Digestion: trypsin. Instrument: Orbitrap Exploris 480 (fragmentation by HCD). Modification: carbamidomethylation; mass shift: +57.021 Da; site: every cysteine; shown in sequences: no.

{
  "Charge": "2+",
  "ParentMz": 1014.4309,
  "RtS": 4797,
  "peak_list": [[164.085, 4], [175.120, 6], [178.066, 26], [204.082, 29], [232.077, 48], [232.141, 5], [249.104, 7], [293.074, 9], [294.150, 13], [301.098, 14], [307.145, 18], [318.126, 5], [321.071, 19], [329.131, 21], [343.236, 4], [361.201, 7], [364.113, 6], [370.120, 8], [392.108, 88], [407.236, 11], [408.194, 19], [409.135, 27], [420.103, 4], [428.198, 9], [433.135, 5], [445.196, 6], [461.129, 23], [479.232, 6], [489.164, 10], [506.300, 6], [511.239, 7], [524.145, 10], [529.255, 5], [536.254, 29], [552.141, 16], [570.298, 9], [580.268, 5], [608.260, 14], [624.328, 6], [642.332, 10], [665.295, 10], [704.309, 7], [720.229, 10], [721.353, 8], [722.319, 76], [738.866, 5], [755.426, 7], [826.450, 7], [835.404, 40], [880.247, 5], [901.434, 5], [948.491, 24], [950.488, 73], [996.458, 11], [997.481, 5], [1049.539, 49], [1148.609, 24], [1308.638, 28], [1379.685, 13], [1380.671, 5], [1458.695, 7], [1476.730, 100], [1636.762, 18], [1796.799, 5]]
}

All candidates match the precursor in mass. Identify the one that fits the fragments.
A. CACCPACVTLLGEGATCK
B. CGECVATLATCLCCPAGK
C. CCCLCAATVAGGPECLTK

The answer is A, CACCPACVTLLGEGATCK.

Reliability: confident, 99%
Labelled peaks:
* 204.082 = a2
* 232.077 = b2
* 293.074 = internal-CC-CO
* 307.145 = y2
* 321.071 = internal-CC
* 329.131 = internal-CPA
* 364.113 = a3
* 392.108 = b3
* 408.194 = y3
* 428.198 = internal-PACV
* 479.232 = y4
* 489.164 = internal-ACCP
* 524.145 = a4
* 536.254 = y5
* 552.141 = b4
* 642.332 = internal-PACVTL
* 665.295 = y6
* 704.309 = y7-H2O
* 720.229 = b6
* 722.319 = y7
* 738.866 = y14++
* 835.404 = y8
* 948.491 = y9
* 1049.539 = y10
* 1148.609 = y11
* 1308.638 = y12
* 1379.685 = y13
* 1476.730 = y14
* 1636.762 = y15
* 1796.799 = y16